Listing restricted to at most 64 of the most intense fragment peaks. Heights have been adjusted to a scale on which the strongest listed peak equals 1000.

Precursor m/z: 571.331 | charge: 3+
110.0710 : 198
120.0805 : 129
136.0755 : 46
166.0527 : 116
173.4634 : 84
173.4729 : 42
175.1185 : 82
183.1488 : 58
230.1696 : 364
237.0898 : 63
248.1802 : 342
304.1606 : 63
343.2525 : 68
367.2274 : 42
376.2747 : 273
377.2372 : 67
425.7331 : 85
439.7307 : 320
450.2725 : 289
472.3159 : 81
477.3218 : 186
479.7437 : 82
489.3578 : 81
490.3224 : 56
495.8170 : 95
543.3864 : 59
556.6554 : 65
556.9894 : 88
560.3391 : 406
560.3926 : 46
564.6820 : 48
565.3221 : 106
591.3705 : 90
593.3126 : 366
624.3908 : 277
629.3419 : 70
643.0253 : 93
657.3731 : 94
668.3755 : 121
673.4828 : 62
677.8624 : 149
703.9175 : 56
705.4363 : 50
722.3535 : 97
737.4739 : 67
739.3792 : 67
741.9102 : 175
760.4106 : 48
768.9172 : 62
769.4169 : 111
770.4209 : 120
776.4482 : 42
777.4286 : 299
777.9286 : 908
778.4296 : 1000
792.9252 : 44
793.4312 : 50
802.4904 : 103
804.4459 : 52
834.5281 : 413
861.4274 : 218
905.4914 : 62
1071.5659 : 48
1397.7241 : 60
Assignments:
y1 +K(tmt) 376.2747
y2 +T 477.3218
y3 +F 624.3908
y4 +L 737.4739
y5 +P 834.5281
y6^2 +R 495.8170
y7^2 +E 560.3391
y9^2 +SE 668.3755
b1 +(tmt)-F 377.2372
b3 +SE 593.3126
b4 +E 722.3535
b5^2 +R 439.7307
b5-17 861.4274
b6-17^2 479.7437
b7-17 1071.5659
prec-18^3 565.3221
immonium F 120.0805
intact tag 230.1696
Matches:
1) (tmt)-FSEERPLFTK(tmt) 99%
Modifications: a TMT 6/10/11-plex tag on the N-terminus and a TMT 6/10/11-plex tag on K10
Calculated mass: 1710.9711 Da
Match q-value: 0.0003
Order not shown by the fragments: S2-E3

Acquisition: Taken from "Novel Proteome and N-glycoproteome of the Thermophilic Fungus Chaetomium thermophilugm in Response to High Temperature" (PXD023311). Source organism: Thermochaetoides thermophila. Conditions of this sample: strain: CGMCC 3.17990; material: mycelium; medium: CCM medium; time: 3 days growth; temperature: 30, 50 and 55 °C mixed in one TMT set; fraction: 13. Enzyme: trypsin. The fragmentation method was HCD, and the measurements were made on Q Exactive Plus.